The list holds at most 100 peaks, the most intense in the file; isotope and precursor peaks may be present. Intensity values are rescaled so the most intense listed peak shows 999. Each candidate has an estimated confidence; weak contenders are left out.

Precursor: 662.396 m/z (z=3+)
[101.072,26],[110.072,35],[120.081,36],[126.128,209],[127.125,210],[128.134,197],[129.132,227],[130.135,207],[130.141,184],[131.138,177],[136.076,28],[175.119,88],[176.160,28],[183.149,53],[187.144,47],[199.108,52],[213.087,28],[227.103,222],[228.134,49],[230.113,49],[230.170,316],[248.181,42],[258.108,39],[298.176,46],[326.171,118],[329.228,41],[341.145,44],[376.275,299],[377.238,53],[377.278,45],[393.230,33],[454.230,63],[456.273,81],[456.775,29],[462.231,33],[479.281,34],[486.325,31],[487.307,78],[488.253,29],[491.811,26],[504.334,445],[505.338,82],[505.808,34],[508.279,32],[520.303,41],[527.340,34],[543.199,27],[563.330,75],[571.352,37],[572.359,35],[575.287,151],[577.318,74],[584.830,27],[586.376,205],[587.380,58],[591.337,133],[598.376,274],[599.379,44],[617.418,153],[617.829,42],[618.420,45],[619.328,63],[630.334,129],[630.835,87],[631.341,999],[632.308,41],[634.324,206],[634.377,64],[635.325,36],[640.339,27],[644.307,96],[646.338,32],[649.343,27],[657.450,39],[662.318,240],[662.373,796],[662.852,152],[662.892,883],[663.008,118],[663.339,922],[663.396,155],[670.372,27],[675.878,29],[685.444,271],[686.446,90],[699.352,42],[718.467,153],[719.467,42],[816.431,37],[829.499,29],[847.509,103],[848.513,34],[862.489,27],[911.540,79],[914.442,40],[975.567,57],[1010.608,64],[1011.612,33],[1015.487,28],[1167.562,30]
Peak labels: 376.275 -> y1+ +K[+229.1629] | 504.334 -> y2+ +Q | 617.418 -> y3+ +I | 718.467 -> y4+ +T | 847.509 -> y5+ +E | 975.567 -> y6+ +Q | 586.376 -> b3+ +IK[+229.1629]D | 685.444 -> b4+ +V | 911.540 -> b6+ +PE | 456.273 -> b6++ | 1010.608 -> b7+ +V | 505.808 -> b7++ | 486.325 -> y2-H2O+ | 487.307 -> y2-NH3+ | 829.499 -> y5-H2O+ | 479.281 -> y6-H2O++ | 675.878 -> b10-H2O++ | 657.450 -> a4+ | 326.171 -> int VPE | 454.230 -> int PEVQ | 572.359 -> int K[+229.1629]DV | 101.072 -> Q immonium | 230.170 -> intact tag | 126.128 -> reporter | 127.125 -> reporter | 128.134 -> reporter | 129.132 -> reporter | 130.135 -> reporter | 130.141 -> reporter | 131.138 -> reporter | 377.278 -> y1+ iso1 | 456.775 -> b6++ iso1 | 505.338 -> y2+ iso1 | 587.380 -> b3+ iso1 | 618.420 -> y3+ iso1 | 686.446 -> b4+ iso1 | 719.467 -> y4+ iso1 | 848.513 -> y5+ iso1 | 1011.612 -> b7+ iso1
Proposed peptides:
1. IK[+229.1629]DVPEVQETIQK[+229.1629], probability 0.99
PTMs: a TMT 6/10/11-plex tag on K2 and a TMT 6/10/11-plex tag on K13 | Molecular formula: C83[13C]8H155N19[15N]2O27 | Calculated mass: 1984.1610 Da | Cleavages seen: 9 of 12 | From protein: Phosphoenolpyruvate synthase (DQK91_06945, A0A6P1ZK04) | Residues: 792-804 | Precursor neutral mass: 1984.166 Da

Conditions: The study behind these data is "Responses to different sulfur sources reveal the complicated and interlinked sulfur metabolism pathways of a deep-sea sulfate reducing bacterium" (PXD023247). The sample was taken from Oceanidesulfovibrio marinus. Sample conditions: run type: fraction series; strain: CS1; material: cells. Peptides were generated by digestion with trypsin. MS instrument: Q Exactive Plus | fragmentation: HCD.